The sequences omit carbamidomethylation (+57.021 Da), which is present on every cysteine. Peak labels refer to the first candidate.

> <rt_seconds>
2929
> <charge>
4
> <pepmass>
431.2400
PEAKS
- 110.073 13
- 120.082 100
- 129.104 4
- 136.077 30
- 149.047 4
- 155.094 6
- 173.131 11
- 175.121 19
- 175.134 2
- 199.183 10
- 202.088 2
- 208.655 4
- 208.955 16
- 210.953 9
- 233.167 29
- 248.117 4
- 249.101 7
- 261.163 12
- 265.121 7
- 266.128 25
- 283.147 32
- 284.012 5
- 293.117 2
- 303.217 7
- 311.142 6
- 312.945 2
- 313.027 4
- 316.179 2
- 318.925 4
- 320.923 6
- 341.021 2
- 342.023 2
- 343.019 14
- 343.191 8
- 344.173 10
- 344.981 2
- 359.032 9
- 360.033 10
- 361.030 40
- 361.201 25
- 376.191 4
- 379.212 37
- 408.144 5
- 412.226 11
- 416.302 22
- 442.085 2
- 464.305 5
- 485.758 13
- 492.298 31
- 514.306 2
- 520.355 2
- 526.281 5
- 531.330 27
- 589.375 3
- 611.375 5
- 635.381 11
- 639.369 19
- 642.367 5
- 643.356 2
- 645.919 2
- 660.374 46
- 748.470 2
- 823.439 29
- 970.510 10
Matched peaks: {"175.121": "y1+ +R", "303.217": "y2+ +K", "416.302": "y3+ +I", "208.655": "y3++", "531.330": "y4+ +D", "660.374": "y5+ +E", "823.439": "y6+ +Y", "412.226": "y6++", "970.510": "y7+ +F", "485.758": "y7++", "266.128": "b2+ +HQ", "379.212": "b3+ +I", "492.298": "b4+ +L", "639.369": "b5+ +F", "514.306": "y4-NH3+", "642.367": "y5-H2O+", "248.117": "b2-H2O+", "249.101": "b2-NH3+", "361.201": "b3-H2O+", "464.305": "a4+", "611.375": "a5+", "233.167": "LF-CO internal", "261.163": "LF internal", "265.121": "YE-CO internal", "283.147": "FY-CO internal", "293.117": "YE internal", "311.142": "FY internal", "408.144": "YED internal", "110.073": "imm H", "120.082": "imm F", "136.077": "imm Y"}
Plausible peptides:
1) HQILFLFYEDIKR - 0.90
Modified residues: none | Calculated monoisotopic mass: 1720.9301 Da | Intensity explained: 73% | Backbone bonds with an ion: 11 of 12 | Source protein: Sulfotransferase 1C2 (SULT1C2, O00338) | Observed mass: 1720.931 Da | Order not shown by the fragments: H1-Q2

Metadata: Derived from Homo sapiens. Proteolysis: trypsin. Fragmentation technique: HCD.